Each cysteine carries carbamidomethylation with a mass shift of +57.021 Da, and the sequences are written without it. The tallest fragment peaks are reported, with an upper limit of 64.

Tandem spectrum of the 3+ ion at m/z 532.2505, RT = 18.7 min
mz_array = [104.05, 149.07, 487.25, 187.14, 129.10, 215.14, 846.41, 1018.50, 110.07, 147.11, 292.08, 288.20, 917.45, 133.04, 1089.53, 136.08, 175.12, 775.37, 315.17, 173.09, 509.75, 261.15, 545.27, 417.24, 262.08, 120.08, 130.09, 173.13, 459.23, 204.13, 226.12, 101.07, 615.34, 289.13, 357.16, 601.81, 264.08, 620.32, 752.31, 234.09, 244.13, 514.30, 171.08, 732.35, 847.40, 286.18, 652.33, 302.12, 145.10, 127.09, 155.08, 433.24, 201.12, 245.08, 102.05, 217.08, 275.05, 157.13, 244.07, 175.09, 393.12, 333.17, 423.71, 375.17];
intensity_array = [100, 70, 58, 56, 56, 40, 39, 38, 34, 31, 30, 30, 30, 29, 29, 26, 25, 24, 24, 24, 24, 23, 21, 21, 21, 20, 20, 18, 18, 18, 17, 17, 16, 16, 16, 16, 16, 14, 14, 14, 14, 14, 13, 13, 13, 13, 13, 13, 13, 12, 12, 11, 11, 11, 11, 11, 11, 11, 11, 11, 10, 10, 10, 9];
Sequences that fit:
#1 MCTLATAACKPENK - 0.99
Mods: only the fixed ones | Chemical formula: C64H111N19O22S3 | Theoretical neutral mass: 1593.7313 Da | Precursor mass error: -1.0 ppm | Explained intensity: 67% | Protein: Neurogenic locus notch homolog protein 1-like isoform X1 (LOC116305499, A0A6P8IW82) | Termini: one end was not made by the enzyme
What each peak is: y_1 (147.11), y_2 (261.15), y_4 (487.25), y_4^2 (244.13), y_5 (615.34), y_6 (775.37), y_7 (846.41), y_7^2 (423.71), y_8 (917.45), y_8^2 (459.23), y_9 (1018.50), y_9^2 (509.75), y_10 (1089.53), y_10^2 (545.27), y_11^2 (601.81), y_12^2 (652.33), y_13^2 (732.35), b_2 (292.08), b_3 (393.12), y_1-H2O (129.10), y_1-NH3 (130.09), a_2 (264.08), AT-CO internal (145.10), AT-H2O internal (155.08), AT internal (173.09), TL-CO internal (187.14), TL internal (215.14), CT-CO internal (234.09), CT-H2O internal (244.07), CT internal (262.08), TLA internal (286.18), CK internal (289.13), ATAA internal (315.17), CTL-H2O internal (357.16), CTL internal (375.17), imm. E (102.05), imm. M (104.05), imm. C(cam) (133.04)

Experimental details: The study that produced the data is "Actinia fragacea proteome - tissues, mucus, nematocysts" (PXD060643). Source species: Actinia fragacea. Experimental condition: extract: SDT buffer protein extract, trypsin digest. Cleaved with trypsin. MS instrument: Q Exactive HF | fragmentation: HCD.